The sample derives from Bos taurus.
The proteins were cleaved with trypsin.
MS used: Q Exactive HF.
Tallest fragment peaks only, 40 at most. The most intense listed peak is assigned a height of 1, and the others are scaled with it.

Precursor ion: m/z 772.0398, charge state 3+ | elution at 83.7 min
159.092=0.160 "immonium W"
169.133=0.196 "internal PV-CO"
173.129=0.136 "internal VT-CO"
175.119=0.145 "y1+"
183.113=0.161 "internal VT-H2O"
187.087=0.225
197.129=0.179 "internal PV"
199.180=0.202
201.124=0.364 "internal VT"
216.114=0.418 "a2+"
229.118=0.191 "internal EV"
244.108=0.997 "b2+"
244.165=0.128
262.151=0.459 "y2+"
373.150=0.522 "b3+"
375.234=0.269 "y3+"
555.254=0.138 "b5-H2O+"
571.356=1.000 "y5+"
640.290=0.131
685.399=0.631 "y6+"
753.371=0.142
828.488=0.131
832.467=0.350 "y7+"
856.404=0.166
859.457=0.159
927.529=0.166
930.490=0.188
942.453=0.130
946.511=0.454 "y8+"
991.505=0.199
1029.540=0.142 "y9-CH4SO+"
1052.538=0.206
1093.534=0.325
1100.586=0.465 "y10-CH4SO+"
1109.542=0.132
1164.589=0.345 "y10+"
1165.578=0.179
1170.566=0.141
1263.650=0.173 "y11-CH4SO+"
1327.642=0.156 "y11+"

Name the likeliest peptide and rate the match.
  GWEVTVSDLYAM[Oxidation]NFNPVISR (prob. 90%)

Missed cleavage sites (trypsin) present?
Count: 0.

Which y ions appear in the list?
y1, y2, y3, y5, y6, y7, y8, y10 and y11.

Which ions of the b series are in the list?
b2 and b3.